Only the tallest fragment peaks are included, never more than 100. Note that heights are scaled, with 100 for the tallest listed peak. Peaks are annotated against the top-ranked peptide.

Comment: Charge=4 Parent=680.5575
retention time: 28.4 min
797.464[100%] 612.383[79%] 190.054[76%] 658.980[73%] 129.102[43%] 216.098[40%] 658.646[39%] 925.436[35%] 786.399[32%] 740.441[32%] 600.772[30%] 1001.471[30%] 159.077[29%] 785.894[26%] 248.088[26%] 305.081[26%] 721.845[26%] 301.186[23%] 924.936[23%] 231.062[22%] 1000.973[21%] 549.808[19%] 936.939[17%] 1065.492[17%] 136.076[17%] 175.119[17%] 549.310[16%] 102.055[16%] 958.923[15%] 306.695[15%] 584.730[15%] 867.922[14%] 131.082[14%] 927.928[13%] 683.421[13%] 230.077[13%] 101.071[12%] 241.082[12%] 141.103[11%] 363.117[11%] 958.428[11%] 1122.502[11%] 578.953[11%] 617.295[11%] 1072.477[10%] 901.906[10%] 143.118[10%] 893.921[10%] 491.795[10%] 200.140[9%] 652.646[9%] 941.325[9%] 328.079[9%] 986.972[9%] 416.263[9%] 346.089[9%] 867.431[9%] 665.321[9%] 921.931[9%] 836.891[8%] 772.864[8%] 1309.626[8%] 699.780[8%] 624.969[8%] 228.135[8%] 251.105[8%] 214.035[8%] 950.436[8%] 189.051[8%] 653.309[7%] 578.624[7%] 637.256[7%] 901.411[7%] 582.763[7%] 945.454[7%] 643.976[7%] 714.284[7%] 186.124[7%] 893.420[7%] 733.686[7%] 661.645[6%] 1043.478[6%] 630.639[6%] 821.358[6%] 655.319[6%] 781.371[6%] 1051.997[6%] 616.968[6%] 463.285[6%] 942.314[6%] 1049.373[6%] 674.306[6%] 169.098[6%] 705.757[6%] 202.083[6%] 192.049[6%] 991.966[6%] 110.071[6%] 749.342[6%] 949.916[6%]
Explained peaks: 248.088: y2 +ND; 363.117: y3 +D; 159.077: b2 +TG; 216.098: b3 +G; 1309.626: b13; 655.319: b13(2+); 893.420: b19(2+); 936.939: b20(2+) +S; 624.969: b20(3+); 1000.973: b21(2+) +Q; 1065.492: b22(2+) +E; 1122.502: b23(2+) +N; 230.077: y2-18; 231.062: y2-17; 346.089: y3-17; 927.928: b20-18(2+); 991.966: b21-18(2+); 131.082: a2; 101.071: Imm-Q; 102.055: Imm-E; 110.071: Imm-H; 893.921: b19(2+) iso1; 1001.471: b21(2+) iso1
Best candidate: TGGIGDSRPPSFHPHAGGGSQENLDND 0.90
Mods: none | Chemical formula: C112H167N37O43 | Calculated mass: 2718.2018 Da | Precursor mass error: -0.4 ppm | Explained intensity: 22% | Backbone bonds with an ion: 10 of 26 | From protein: Segment polarity protein dishevelled homolog DVL-3 (DVL3, Q92997) | Protein positions: 106-132 | Termini: one end was not made by the enzyme | Order not shown by the fragments: T1-G2, I4-H13, P14-G19, N26-D27

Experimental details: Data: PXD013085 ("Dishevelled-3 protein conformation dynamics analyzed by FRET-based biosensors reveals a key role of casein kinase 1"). The biological source of the sample is Homo sapiens. Protease for the digest: trypsin. Acquired with HCD fragmentation.